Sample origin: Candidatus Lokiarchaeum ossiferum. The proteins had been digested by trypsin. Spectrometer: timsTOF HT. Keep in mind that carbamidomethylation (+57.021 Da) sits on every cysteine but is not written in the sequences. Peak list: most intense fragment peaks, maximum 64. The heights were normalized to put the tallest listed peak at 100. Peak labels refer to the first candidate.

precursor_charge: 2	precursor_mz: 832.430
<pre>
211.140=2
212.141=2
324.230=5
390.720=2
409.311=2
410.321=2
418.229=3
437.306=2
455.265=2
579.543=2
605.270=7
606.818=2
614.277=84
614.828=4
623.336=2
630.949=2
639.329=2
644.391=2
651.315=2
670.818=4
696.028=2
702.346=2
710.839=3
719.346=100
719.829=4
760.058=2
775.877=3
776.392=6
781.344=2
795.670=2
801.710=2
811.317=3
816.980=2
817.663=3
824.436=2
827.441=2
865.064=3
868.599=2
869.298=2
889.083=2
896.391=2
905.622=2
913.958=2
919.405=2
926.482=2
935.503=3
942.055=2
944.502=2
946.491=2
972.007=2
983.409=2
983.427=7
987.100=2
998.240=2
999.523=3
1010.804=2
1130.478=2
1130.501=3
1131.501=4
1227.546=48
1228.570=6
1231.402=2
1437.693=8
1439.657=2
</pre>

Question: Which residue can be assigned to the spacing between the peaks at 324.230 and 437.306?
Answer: With a residue mass of 113.084, leucine or isoleucine (L/I) matches the gap of 113.076.

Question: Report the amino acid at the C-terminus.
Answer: The residue is arginine (R).

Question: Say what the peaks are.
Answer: y12^2 719.35 | y10^2 614.28 | y10 1227.55 | y12 1437.69 | y8 983.43 | y10-18^2 605.27 | b3 324.23 | y11^2 670.82 | y9 M+1 1131.50 | y13^2 775.88 | y12-17^2 710.84 | y9 1130.50 | y7 896.39 | b4 437.31 | internal-PLPF 455.27

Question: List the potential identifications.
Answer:
1. IIPLPFSDEQAFMR [very strong, 99%]

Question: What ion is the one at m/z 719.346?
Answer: m/z 719.346 is assigned as y12^2, that is, the last 12 residues (PLPFSDEQAFMR), charge 2+.